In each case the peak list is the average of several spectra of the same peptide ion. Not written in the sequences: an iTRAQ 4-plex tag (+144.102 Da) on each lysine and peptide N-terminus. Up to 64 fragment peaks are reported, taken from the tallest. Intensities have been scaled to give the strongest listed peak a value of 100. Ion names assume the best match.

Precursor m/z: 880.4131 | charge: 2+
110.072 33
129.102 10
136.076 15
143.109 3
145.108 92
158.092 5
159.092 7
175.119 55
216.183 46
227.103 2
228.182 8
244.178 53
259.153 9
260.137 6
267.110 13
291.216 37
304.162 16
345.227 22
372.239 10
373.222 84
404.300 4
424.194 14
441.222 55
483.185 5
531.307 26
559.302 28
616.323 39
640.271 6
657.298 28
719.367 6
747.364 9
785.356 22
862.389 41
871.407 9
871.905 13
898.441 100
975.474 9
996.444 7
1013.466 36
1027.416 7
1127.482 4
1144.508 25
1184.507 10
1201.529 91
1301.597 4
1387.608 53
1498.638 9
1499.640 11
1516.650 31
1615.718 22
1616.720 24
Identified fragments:
898.441: y7
145.108: whole tag
1201.529: y10
373.222: b2
175.119: y1
441.222: y3
244.178: b1
1387.608: y11
216.183: a1
862.389: b6
616.323: b4
1013.466: y8
110.072: Imm-H
1516.650: y12
559.302: b3
657.298: y5
531.307: a3
1144.508: y9
345.227: a2
785.356: y6
304.162: y2
424.194: y3-NH3
871.905: p-NH3++
267.110: internal EH
1499.640: y12-H2O isotope
1184.507: y10-NH3
1498.638: y12-H2O
871.407: p-H2O++
975.474: b7
747.364: b5
996.444: y8-NH3
159.092: Imm-W
640.271: y5-NH3
719.367: a5
158.092: y1-NH3
483.185: internal SEHE
1127.482: y9-NH3
1301.597: b10-H2O
Proposed peptide: VEWGMDLQSEHER
P(correct): 99%
Formula: C72[13C]3H114N21[15N]O25S
Intensity explained: 88%

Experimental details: The sample was sourced from Plasmodium falciparum. Fragmentation = HCD.